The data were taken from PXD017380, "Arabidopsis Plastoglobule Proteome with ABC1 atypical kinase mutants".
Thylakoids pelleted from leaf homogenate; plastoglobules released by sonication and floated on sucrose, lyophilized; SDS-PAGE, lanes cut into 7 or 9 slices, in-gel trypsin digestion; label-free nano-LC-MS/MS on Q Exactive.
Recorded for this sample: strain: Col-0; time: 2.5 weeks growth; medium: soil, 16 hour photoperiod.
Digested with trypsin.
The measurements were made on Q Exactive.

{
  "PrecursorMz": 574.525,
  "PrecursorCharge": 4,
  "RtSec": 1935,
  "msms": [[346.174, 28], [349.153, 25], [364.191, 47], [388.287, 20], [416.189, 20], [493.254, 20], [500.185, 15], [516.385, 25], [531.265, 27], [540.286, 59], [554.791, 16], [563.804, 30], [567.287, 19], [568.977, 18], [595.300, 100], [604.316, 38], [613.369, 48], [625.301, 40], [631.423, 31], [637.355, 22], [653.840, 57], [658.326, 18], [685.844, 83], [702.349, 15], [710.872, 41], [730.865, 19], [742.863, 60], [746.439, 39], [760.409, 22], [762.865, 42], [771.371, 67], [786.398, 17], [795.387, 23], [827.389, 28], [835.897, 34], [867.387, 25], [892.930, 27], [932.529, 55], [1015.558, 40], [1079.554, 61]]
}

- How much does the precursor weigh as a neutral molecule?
  By the relation M = (m/z − 1.00728) × 4, M is 2294.071 Da.

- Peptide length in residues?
  18 residues.

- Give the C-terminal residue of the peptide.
  K (lysine).

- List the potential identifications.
  IYSFNEGNYQM[Oxidation]WDDKLKK
P(correct): 99%

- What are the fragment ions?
  y3 = 388.287, y4 = 516.385, y5 = 631.423, y6 = 746.439, y7 = 932.529, y8 = 1079.554, y8^2+ = 540.286, y9^2+ = 604.316, y10^2+ = 685.844, y11^2+ = 742.863, y12^2+ = 771.371, y13^2+ = 835.897, y14^2+ = 892.930, b3 = 364.191, b5 = 625.301, y8-64 = 1015.558, y8-18^2+ = 531.265, y9-18^2+ = 595.300, y10-64^2+ = 653.840, y12-17^2+ = 762.865, y13-17^2+ = 827.389, b3-18 = 346.174, b4-18 = 493.254, internal-SFN = 349.153

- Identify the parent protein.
  Fructose-1,6-bisphosphatase 1, chloroplastic (CFBP1, P25851), residues 293 to 310; number of other genes with the same peptide: 1.